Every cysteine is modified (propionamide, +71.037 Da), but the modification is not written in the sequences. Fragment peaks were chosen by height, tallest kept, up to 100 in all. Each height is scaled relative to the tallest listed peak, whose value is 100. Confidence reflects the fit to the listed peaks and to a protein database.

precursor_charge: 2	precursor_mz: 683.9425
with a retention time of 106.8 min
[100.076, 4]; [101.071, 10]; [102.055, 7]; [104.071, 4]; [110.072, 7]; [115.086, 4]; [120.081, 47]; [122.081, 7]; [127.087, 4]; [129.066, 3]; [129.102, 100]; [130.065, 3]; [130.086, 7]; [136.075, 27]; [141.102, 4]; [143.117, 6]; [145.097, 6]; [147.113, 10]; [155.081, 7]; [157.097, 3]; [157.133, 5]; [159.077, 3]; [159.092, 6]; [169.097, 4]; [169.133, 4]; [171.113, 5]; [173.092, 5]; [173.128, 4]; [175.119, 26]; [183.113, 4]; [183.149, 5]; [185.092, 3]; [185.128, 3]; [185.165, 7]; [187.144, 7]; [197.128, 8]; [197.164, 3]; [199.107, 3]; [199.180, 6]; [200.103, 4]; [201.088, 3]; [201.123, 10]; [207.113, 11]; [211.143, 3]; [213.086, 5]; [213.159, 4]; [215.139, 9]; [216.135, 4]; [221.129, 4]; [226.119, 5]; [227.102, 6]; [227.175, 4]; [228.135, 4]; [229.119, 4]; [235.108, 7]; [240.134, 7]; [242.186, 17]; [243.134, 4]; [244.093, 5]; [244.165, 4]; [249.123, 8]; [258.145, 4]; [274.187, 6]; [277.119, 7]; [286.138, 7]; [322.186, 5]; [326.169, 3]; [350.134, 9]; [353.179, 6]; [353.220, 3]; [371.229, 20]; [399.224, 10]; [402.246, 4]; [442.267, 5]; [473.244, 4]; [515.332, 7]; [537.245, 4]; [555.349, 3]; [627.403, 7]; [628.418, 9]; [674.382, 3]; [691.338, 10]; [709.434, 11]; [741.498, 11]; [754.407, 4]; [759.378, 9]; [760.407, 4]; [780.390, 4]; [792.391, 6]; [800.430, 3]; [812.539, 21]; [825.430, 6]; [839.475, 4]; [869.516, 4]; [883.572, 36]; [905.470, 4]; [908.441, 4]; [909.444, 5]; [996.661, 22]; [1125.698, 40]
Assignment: IKEIAALLLVQR - very high, 99%
Modifications: none | Calculated mass: 1365.8708 Da | Precursor mass error: -0.2 ppm | Backbone bonds with an ion: 10 of 11 | Order not shown by the fragments: V10-Q11
Peak annotations:
| m/z | ion |
|---|---|
| 1125.698 | y10 |
| 883.572 | y8 |
| 175.119 | y1 |
| 996.661 | y9 |
| 812.539 | y7 |
| 371.229 | b3 |
| 242.186 | b2 |
| 741.498 | y6 |
| 101.071 | immonium Q |
| 628.418 | y5 |
| 102.055 | immonium E |
| 515.332 | y4 |
| 627.403 | y11^2 |
| 442.267 | int KEIA |
| 402.246 | y3 |
| 353.220 | b3-H2O |
| 555.349 | b5 |

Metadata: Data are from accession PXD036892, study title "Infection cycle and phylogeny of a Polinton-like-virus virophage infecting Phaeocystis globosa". Conditions of this sample: method: Q Exactive HF. The digestion used trypsin. How were the ions fragmented? By HCD.